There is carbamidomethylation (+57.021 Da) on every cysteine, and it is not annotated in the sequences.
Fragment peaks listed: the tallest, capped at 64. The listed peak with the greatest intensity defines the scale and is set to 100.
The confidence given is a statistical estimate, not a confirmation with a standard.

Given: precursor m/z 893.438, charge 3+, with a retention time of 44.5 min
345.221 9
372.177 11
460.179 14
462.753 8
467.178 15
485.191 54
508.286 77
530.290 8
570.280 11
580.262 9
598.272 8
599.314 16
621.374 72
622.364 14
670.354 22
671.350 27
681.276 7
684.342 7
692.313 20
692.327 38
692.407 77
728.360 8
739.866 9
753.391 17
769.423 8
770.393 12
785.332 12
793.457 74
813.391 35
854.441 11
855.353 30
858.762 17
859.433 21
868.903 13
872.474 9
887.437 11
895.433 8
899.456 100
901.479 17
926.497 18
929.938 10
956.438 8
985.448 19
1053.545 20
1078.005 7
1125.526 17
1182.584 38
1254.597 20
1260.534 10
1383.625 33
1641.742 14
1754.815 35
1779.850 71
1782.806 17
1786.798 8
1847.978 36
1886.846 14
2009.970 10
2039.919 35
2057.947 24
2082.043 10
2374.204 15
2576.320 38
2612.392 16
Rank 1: ERAELATQPEEELEEMTAIYVAR
Match probability: 99%
Modified residues: none | Bonds covered: 13 of 22 | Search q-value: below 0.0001 | Protein match: Nodulin-21 / CCC1-related protein (CCNA_00754, A0A0H3C5H0) | Order taken from the database: E1-L5, T7-Q8, P9-E11, V21-R23
Annotation:
345.221 9 y3
372.177 11 EEL internal
460.179 14 none
462.753 8 y8^2
467.178 15 none
485.191 54 PEEE internal
508.286 77 y4
530.290 8 none
570.280 11 none
580.262 9 none
598.272 8 PEEEL internal
599.314 16 b5
621.374 72 y5
622.364 14 none
670.354 22 b6
671.350 27 none
681.276 7 none
684.342 7 none
692.313 20 none
692.327 38 b12^2
692.407 77 y6
728.360 8 none
739.866 9 b13-H2O^2
753.391 17 b7-H2O
769.423 8 none
770.393 12 none
785.332 12 none
793.457 74 y7
813.391 35 b14^2
854.441 11 none
855.353 30 none
858.762 17 none
859.433 21 none
868.903 13 b15-H2O^2
872.474 9 none
887.437 11 prec-H2O^3
895.433 8 none
899.456 100 b8
901.479 17 none
926.497 18 none
929.938 10 none
956.438 8 none
985.448 19 b17-NH3^2
1053.545 20 y9
1078.005 7 none
1125.526 17 none
1182.584 38 y10
1254.597 20 b11
1260.534 10 none
1383.625 33 b12
1641.742 14 none
1754.815 35 b15
1779.850 71 y15
1782.806 17 none
1786.798 8 none
1847.978 36 none
1886.846 14 none
2009.970 10 none
2039.919 35 b18-H2O
2057.947 24 b18
2082.043 10 none
2374.204 15 none
2576.320 38 none
2612.392 16 none

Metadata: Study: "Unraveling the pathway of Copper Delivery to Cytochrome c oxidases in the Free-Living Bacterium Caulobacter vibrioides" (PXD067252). The biological material was derived from Caulobacter vibrioides NA1000. Experimental condition: strain: NA1000; material: whole cells. Digestion of the proteins employed trypsin. Instrument | timsTOF Pro.